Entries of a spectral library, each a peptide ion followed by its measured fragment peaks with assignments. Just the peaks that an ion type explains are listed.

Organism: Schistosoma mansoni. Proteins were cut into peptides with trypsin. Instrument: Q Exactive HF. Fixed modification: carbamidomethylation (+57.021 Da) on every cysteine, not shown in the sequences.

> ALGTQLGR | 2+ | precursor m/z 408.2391
74.06 291 immonium T
84.04 130 immonium Q-NH3
86.10 999 immonium L/I
101.07 66 immonium Q
112.09 68 immonium R-NH3
157.13 613 a(2)
158.09 122 y(1)-NH3
175.12 429 y(1)
185.13 149 b(2)
232.14 65 y(2)
328.20 26 y(3)-NH3
345.22 90 y(3)
473.28 72 y(4)
574.33 42 y(5)
613.34 148 y(6)-H2O
631.35 813 y(6)
Probability correct: 99%

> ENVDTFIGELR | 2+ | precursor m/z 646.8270
102.06 65 a(1)
120.08 131 immonium F
158.09 38 y(1)-NH3
175.12 153 y(1)
199.07 78 int. DT-H2O
214.12 22 int. NV
215.10 35 int. VD
217.08 52 int. DT
221.13 15 int. TF-CO
226.08 254 b(2)-H2O
227.07 39 b(2)-NH3
244.09 294 b(2)
249.12 18 int. TF
271.18 50 y(2)-NH3
288.20 389 y(2)
298.14 33 int. VDT-H2O
300.15 39 int. IGE
316.15 29 int. VDT
325.15 98 b(3)-H2O
329.15 13 int. NVD
343.16 15 b(3)
346.14 46 int. DTF-H2O
364.15 20 int. DTF
417.24 38 y(3)
440.18 15 b(4)-H2O
457.24 22 y(4)-NH3
474.27 491 y(4)
541.22 58 b(5)-H2O
570.32 24 y(5)-NH3
587.35 490 y(5)
734.42 518 y(6)
817.45 18 y(7)-H2O
835.46 767 y(7)
932.48 212 y(8)-H2O
950.49 999 y(8)
1049.56 350 y(9)
Probability correct: 99%

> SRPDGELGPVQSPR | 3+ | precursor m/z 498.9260
112.09 30 immonium R-NH3
127.09 76 int. GP-CO
155.08 146 int. GP
169.13 195 int. PV-CO
175.12 178 y(1)
197.13 48 int. PV
200.14 27 int. VQ-CO
213.09 27 int. PD
227.11 65 b(2)-NH3
228.13 53 int. VQ
244.14 90 b(2)
255.14 64 y(2)-NH3
272.17 67 y(2)
325.19 32 int. PVQ
359.20 162 y(3)
399.15 35 int. PDGE
456.22 81 b(4)
470.23 61 y(4)-NH3
487.26 575 y(4)
513.24 41 b(5)
586.33 569 y(5)
614.29 261 a(6)
642.28 999 b(6)
683.38 714 y(6)
727.37 106 a(7)
740.40 541 y(7)
755.37 80 b(7)
812.39 736 b(8)
Probability correct: 99%

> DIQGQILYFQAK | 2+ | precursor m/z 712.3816
101.07 407 immonium Q
120.08 212 immonium F
129.10 180 y(1)-H2O
130.09 63 y(1)-NH3
136.08 137 immonium Y
147.11 134 y(1)
158.09 20 int. QG-CO
186.09 149 int. QG
199.18 48 int. IL-CO
200.10 16 int. QA
200.14 145 y(2)-H2O
201.12 999 a(2)
218.15 166 y(2)
227.18 82 int. IL
229.12 201 b(2)
242.15 28 int. IQ
249.16 40 int. LY-CO
276.13 106 int. FQ
277.16 25 int. LY
299.17 107 int. IQG
311.14 67 int. YF
314.15 108 int. QGQ
328.20 127 y(3)-H2O
329.18 150 a(3)
346.21 163 y(3)
357.18 114 b(3)
412.26 50 int. GQIL
414.20 44 b(4)
439.20 102 int. YFQ
493.28 497 y(4)
510.23 29 int. YFQA
639.32 61 y(5)-NH3
656.34 597 y(5)
769.42 711 y(6)
882.51 386 y(7)
993.55 79 y(8)-NH3
1067.59 644 y(9)
1178.62 49 y(10)-NH3
Probability correct: 99%